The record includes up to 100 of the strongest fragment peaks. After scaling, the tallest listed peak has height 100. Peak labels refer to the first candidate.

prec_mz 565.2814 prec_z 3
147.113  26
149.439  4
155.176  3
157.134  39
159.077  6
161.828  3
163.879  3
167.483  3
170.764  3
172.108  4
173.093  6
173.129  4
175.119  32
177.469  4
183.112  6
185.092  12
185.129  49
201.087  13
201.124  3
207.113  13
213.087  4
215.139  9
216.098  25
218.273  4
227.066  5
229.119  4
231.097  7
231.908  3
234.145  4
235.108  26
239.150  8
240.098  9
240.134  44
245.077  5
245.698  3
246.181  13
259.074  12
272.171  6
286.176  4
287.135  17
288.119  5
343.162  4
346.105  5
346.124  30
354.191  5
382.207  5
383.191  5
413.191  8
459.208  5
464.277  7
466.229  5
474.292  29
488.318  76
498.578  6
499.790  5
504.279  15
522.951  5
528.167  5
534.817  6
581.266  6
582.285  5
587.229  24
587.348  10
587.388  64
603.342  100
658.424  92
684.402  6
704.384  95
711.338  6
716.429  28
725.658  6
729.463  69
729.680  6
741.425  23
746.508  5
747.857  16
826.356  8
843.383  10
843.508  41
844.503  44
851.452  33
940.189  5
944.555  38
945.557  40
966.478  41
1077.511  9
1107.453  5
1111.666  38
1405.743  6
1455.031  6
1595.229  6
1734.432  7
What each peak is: 147.113 y1 +K, 246.181 y2 +V, 474.292 y4 +DI, 704.384 y6 +TE, 851.452 y7 +F, 966.478 y8 +D, 843.383 b8, 1077.511 y9-18, 239.150 b2-18, 240.134 b2-17, 582.285 b6-17, 826.356 b8-17, 413.191 b8-18^2, 288.119 int. SAE, 343.162 int. PSSA, 346.124 int. TED, 459.208 int. TEDI, 587.229 int. PSSAED
Best hit: QKPSSAEDFTEDIVK
Match confidence: 0.99
Other possibilities: n/a
Modifications: none
Calculated mass: 1692.8206 Da
Explained intensity: 25%
Cleavages seen: 6 of 14
Protein match: ATP-dependent DNA helicase Q1 (Recql, Q9Z129)
Position in protein: 292-306
Neutral mass: 1692.822 Da
Residues whose order the peaks leave open: Q1-E7, T10-E11, D12-I13

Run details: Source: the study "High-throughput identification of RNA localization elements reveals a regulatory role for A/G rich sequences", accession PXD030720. This one is from Mus musculus. Sample conditions: material: RNA pull-down eluate from differentiated neuronal cell lysate; extract: desthiobiotinylated RNA affinity purification. The proteins had been digested by trypsin. Measured on Q Exactive HF. The software merged each recognised isotope cluster into one peak at charge 1.